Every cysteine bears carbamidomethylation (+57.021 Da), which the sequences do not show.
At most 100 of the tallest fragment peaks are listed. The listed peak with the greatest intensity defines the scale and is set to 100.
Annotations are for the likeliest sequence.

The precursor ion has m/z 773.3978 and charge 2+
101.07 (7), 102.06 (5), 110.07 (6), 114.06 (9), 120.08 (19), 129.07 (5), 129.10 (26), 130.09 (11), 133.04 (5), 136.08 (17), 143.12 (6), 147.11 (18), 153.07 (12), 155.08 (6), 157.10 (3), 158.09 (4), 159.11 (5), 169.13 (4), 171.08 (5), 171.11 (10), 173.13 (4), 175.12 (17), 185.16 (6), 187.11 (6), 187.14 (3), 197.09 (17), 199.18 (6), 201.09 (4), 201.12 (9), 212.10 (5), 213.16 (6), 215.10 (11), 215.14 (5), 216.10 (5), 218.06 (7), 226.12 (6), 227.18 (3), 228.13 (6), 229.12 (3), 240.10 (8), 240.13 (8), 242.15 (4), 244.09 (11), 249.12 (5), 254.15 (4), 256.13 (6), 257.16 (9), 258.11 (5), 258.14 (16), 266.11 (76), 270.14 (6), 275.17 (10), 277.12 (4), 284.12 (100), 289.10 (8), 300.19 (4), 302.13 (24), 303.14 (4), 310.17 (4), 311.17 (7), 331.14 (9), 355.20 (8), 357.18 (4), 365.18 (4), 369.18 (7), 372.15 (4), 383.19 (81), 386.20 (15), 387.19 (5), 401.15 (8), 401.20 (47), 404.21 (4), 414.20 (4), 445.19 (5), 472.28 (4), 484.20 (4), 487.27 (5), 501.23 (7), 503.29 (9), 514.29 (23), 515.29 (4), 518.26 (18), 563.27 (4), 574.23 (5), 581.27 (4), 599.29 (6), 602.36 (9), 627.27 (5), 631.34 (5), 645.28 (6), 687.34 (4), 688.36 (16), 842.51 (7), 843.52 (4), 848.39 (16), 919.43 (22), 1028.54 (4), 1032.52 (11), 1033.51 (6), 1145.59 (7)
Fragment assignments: immonium Q 101.07; immonium E 102.06; b1 114.06; y1-H2O 129.10; y1-NH3 130.09; immonium C(cam) 133.04; internal GL-CO 143.12; y1 147.11; internal GL 171.11; internal VL-CO 185.16; a2 187.11; b2-H2O 197.09; internal LL-CO 199.18; internal VL 213.16; b2 215.10; internal NE-CO 216.10; internal CG 218.06; internal LL 227.18; internal LN 228.13; internal EQ-H2O 240.10; internal NE 244.09; y2-H2O 257.16; internal EQ 258.11; y2-NH3 258.14; y2 275.17; b3-H2O 284.12; internal ACG 289.10; internal SVL 300.19; b3 302.13; internal CGL 331.14; internal LNE 357.18; internal NEQ 372.15; b4-H2O 383.19; y3-H2O 386.20; y3-NH3 387.19; b4 401.20; y3 404.21; internal GLNE 414.20; internal CGLN 445.19; y4-NH3 501.23; b5 514.29; y4 518.26; y5 631.34; y6 688.36; y7 848.39; y8 919.43; b10 1028.54; y9 1032.52
Proposed sequence: (+42.01)-ATSVLLACGLNEQK 0.99
Modifications: acetylation on the N-terminus; Chemical formula: C65H112N18O23S; Theoretical neutral mass: 1544.7868 Da; Precursor error: -3.7 ppm; Matched intensity: 63%; Bonds covered: 13 of 13; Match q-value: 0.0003; Precursor neutral mass: 1544.781 Da; Residues the ladder does not order: none

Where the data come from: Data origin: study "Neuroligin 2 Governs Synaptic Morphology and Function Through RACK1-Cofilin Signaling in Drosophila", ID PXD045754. Origin (species): Drosophila melanogaster. The study asks how Drosophila Neuroligin 2 (DNlg2) controls F-actin assembly at the neuromuscular junction. Mass spectrometry was used to find DNlg2-interacting proteins. One experiment used GFP-Trap pull-down of EGFP-tagged DNlg2 against a GFP-only control. The other used GST pull-downs of the extracellular and intracellular DNlg2 fragments incubated with adult fly head lysate. Sample details: extract: affinity pull-down. The proteins were cleaved with trypsin. Instrument and fragmentation method: Q Exactive, HCD.